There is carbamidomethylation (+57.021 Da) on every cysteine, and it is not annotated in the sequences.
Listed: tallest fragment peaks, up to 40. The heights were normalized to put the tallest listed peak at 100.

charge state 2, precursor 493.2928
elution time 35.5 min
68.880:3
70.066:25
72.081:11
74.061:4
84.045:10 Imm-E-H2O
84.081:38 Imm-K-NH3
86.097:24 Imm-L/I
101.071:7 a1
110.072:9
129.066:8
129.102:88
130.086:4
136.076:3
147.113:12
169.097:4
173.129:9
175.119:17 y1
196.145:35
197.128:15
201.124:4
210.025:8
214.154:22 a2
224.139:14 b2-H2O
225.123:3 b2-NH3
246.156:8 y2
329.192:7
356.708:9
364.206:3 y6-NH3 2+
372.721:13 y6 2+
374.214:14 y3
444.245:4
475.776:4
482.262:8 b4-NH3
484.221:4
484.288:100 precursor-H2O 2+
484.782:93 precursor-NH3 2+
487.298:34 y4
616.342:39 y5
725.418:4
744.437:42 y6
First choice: QIKELQAR (99%)
Elemental formula: C42H76N14O13
Calculated mass: 984.5716 Da
Explained intensity: 64%
Backbone bonds with an ion: 6 of 7
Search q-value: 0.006
Order not fixed by the main ion series: Q1-I2

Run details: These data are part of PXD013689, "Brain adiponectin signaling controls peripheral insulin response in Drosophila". The specimen is from Drosophila melanogaster. The proteins underwent trypsin digestion. Instrument: Q Exactive.